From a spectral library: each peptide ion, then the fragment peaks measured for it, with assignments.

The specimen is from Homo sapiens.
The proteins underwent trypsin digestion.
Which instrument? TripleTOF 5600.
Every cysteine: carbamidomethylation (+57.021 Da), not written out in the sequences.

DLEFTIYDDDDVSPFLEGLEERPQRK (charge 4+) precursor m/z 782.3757
86.091 / 23%
120.076 / 20%
136.068 / 15%
187.139 / 23%
201.115 / 78%
217.126 / 19%
229.111 / 59%
231.057 / 17%
231.108 / 17%
243.125 / 17%
245.124 / 28%
249.116 / 18%
251.098 / 14%
259.095 / 14%
332.158 / 14% = internal SPF
358.148 / 31%
358.162 / 36% = b3
360.158 / 15%
394.114 / 13%
461.103 / 15%
528.326 / 16% = y4
533.628 / 27% = y13+++
556.806 / 38% = y9++
588.260 / 41% = b5-H2O
606.264 / 18%
621.324 / 23%
621.343 / 25% = y10++
624.187 / 16%
677.864 / 39%
677.885 / 22% = y11++
701.324 / 19%
701.365 / 31%
719.372 / 15% = b6
735.858 / 17%
735.878 / 40%
735.905 / 22%
751.407 / 42% = y12++
779.387 / 19%
779.407 / 28%
791.415 / 14% = y13-NH3++
796.451 / 15% = y6-NH3
799.910 / 27%
799.939 / 100% = y13++
800.428 / 71%
800.455 / 32%
843.422 / 21%
843.449 / 81% = y14++
843.475 / 51%
843.939 / 25%
843.964 / 66%
882.410 / 14% = b7
892.979 / 23% = y15++
893.006 / 13%
950.503 / 41% = y16++
1008.032 / 13% = y17++
1056.530 / 14% = y18-H2O++
1066.034 / 18%
1123.040 / 20% = y19++
1204.593 / 30% = y20++
1205.056 / 15%
Reliability: very strong, 99%

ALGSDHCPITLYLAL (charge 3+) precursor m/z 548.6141
86.095 / 100% = immonium L/I
132.100 / 37% = y1
136.073 / 41% = immonium Y
157.133 / 27% = a2
185.132 / 11% = b2
203.135 / 51% = y2
249.157 / 11%
277.146 / 8%
429.184 / 10%
462.211 / 11%
482.231 / 8%
517.742 / 30% = b10-H2O++
526.741 / 27% = b10++
528.273 / 9%
557.179 / 19%
560.290 / 11%
569.284 / 12%
573.250 / 8%
574.273 / 20% = b11-H2O++
574.300 / 10%
574.330 / 13%
574.777 / 27% = b11-H2O++ isotope
575.324 / 17%
583.288 / 38% = b11++
651.314 / 9%
656.322 / 9%
664.815 / 37% = b12++
687.400 / 20%
688.381 / 12%
688.416 / 9%
714.326 / 8%
721.346 / 10%
739.325 / 12%
741.278 / 14%
741.308 / 20% = b7
768.319 / 8%
800.485 / 8%
801.472 / 9%
844.386 / 11%
850.335 / 21%
868.355 / 8%
923.434 / 8% = a9
951.432 / 9% = b9
952.435 / 13%
964.431 / 8%
982.440 / 12%
1034.442 / 26%
1034.472 / 26% = b10-H2O
1052.469 / 29% = b10
1145.506 / 11%
1147.517 / 17%
1147.603 / 9%
1165.548 / 14%
1165.571 / 45% = b11
1165.625 / 8%
1166.545 / 44%
1328.681 / 10%
1329.580 / 10%
1329.630 / 26%
Reliability: very strong, 99%

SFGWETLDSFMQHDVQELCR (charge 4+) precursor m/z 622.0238
86.092 / 61%
110.066 / 42%
120.073 / 47%
187.084 / 35%
207.101 / 86%
207.116 / 81% = a2
213.084 / 21%
216.109 / 28% = y3-NH3++
226.078 / 23%
235.102 / 28% = b2
243.115 / 23%
244.104 / 38%
251.107 / 47%
260.130 / 37%
260.201 / 21%
288.147 / 23%
304.137 / 28%
318.117 / 52% = y2-NH3
332.111 / 38%
335.151 / 37% = y2
350.146 / 20%
357.191 / 23%
364.118 / 52%
394.223 / 23%
399.173 / 23%
448.221 / 56%
478.188 / 23%
526.233 / 23%
528.745 / 63% = y8++
544.231 / 25% = internal FMQH
571.240 / 23%
577.266 / 100% = y4
579.245 / 23%
584.269 / 38% = y9-NH3++
588.328 / 21%
591.255 / 28%
658.286 / 23% = y10++
658.809 / 28%
672.274 / 28%
688.304 / 51% = y5-NH3
690.296 / 42% = b6-H2O
703.347 / 29%
705.331 / 66% = y5
706.360 / 28%
708.301 / 33% = b6
746.293 / 34%
769.437 / 38%
775.368 / 25%
775.844 / 28%
786.470 / 23%
797.349 / 23%
804.377 / 28%
804.415 / 25% = y6
805.378 / 30%
832.854 / 47% = y13++
833.367 / 61%
860.342 / 63%
919.430 / 90% = y7
919.470 / 53%
1056.479 / 39% = y8
1056.544 / 33%
1057.519 / 28%
1184.571 / 90% = y9
1315.622 / 29%
Reliability: very strong, 99%